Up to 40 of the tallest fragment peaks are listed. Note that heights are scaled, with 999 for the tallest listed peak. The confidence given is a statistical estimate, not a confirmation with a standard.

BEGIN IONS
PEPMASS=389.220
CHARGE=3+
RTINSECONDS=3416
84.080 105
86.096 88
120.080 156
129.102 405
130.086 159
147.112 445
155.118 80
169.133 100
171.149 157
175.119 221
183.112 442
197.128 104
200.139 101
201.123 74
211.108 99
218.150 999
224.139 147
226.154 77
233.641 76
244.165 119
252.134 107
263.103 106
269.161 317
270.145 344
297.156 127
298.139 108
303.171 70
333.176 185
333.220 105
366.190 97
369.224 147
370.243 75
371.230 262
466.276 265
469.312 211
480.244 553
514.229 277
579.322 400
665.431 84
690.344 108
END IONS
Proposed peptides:
1. KQSWVAPPPR | 90%
Mods: none
Cleavages seen: 4 of 9
Measured neutral mass: 1164.638 Da
Residues whose order the peaks leave open: K1-V5
Annotated peaks: {"84.08": "imm(K-NH3)", "120.08": "b2-H2O++", "175.12": "y1", "233.64": "y4++", "269.16": "y5++", "369.22": "y3", "466.28": "y4"}

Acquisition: Sample details: organism: Saccharomyces cerevisiae. Proteins were subjected to digestion with trypsin. The spectra were recorded with HCD fragmentation.